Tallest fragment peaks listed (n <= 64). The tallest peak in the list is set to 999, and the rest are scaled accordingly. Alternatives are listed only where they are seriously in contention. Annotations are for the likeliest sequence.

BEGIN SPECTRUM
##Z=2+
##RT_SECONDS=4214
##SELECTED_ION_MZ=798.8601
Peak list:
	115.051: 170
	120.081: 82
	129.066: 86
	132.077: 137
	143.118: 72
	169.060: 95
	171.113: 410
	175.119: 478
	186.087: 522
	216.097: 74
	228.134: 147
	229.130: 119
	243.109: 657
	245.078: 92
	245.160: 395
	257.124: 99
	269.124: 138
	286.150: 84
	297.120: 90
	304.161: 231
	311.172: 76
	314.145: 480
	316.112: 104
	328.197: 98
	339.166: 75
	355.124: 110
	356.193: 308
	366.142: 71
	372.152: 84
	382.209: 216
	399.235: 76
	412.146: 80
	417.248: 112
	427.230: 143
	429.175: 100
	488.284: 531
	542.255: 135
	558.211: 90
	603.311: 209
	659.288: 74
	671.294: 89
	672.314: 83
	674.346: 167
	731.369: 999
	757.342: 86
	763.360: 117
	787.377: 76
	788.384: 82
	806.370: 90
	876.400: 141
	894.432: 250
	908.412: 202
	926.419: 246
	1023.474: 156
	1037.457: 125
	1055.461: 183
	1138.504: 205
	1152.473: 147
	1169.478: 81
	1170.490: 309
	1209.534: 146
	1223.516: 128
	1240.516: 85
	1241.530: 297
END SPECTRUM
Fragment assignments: no assignments
Candidates, best first: none found
Observed mass: 1595.706 Da

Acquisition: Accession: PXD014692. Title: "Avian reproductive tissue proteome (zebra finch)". Derived from Taeniopygia guttata. The sample: run type: fraction series; extract: RIPA buffer protein extract, SDS-PAGE in-gel tryptic digest. Proteolysis was carried out with trypsin. Run on Q Exactive, fragmented with HCD.